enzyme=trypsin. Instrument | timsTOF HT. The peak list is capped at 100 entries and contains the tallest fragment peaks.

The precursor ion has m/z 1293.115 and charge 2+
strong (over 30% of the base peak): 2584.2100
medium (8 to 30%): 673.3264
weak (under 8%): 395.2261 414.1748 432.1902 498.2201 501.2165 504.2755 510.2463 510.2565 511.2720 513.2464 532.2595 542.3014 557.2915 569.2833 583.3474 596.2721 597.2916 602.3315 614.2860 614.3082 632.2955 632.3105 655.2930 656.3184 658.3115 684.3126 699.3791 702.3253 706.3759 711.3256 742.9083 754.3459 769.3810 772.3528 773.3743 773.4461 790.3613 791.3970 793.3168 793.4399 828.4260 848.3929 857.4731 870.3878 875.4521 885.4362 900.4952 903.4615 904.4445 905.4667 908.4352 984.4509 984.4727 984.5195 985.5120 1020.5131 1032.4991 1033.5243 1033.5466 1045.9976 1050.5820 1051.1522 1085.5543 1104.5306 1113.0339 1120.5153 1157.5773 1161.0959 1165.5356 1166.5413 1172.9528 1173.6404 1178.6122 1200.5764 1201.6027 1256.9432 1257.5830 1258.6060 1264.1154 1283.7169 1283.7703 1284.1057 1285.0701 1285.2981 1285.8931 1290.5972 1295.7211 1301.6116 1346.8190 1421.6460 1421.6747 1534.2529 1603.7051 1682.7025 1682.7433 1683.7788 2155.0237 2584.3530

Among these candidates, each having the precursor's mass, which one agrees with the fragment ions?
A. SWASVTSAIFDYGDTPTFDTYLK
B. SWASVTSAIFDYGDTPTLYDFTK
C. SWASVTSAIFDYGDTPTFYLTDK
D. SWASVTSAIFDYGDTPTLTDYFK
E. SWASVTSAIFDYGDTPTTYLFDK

B; SWASVTSAIFDYGDTPTLYDFTK.

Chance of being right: 99%
Peak labels: 673.3264 = y5+, 885.4362 = b9-H2O+, 510.2565 = y4+, 1284.1057 = prec-H2O++, 1200.5764 = y10+, 614.2860 = b6-H2O+, 414.1748 = b4-H2O+, 772.3528 = b8-H2O+, 1257.5830 = y11+, 513.2464 = b5-H2O+, 632.3105 = b6+, 984.5195 = y8+, 395.2261 = y3+, 790.3613 = b8+, 769.3810 = y6-NH3+, 1032.4991 = b10-H2O+, 903.4615 = b9+, 1085.5543 = y9+, 1682.7433 = y14+, 702.3253 = y12-NH3++, 432.1902 = b4+, 1165.5356 = b11+